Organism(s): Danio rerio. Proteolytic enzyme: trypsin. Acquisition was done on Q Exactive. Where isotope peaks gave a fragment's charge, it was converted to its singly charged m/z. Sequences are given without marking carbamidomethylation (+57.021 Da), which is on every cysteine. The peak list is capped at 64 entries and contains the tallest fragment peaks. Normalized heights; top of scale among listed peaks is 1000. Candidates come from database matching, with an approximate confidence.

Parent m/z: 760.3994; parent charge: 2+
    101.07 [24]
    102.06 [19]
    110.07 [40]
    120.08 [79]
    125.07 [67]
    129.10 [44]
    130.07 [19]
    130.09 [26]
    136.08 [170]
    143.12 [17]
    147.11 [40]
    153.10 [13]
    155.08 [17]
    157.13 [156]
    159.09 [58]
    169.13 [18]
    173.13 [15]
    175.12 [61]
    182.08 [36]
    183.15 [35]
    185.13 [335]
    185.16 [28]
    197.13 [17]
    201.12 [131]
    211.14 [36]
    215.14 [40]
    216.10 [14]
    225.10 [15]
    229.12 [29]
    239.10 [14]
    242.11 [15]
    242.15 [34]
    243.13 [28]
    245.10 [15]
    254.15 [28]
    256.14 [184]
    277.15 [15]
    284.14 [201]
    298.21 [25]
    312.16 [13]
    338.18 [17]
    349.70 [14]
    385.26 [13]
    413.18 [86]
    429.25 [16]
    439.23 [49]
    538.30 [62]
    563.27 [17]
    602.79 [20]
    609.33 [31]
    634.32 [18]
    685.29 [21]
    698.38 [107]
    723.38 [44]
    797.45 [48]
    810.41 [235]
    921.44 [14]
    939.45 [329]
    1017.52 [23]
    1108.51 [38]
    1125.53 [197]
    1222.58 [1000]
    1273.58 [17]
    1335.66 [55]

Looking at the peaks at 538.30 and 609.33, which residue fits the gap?
The two peaks differ by 71.03; this matches alanine (A), residue mass 71.04.

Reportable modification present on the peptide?
No.

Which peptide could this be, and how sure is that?
ALLPWESNAVTYR (confidence 0.99)

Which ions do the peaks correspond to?
1222.58 is y10; 185.13 is b2; 939.45 is y8; 810.41 is y7; 284.14 is int PW; 1125.53 is y9; 256.14 is int PW-CO; 136.08 is Y immonium; 157.13 is a2; 201.12 is int VT; 413.18 is int PWE; 538.30 is y4; 175.12 is y1; 159.09 is W immonium; 1335.66 is y11; 439.23 is y3; 723.38 is y6; 1108.51 is y9-NH3; 211.14 is int LP; 183.15 is int LP-CO; 609.33 is y5; 298.21 is b3; 685.29 is int PWESNA; 602.79 is y10-H2O++; 102.06 is E immonium; 338.18 is y2; 563.27 is y9++; 173.13 is int VT-CO; 921.44 is y8-H2O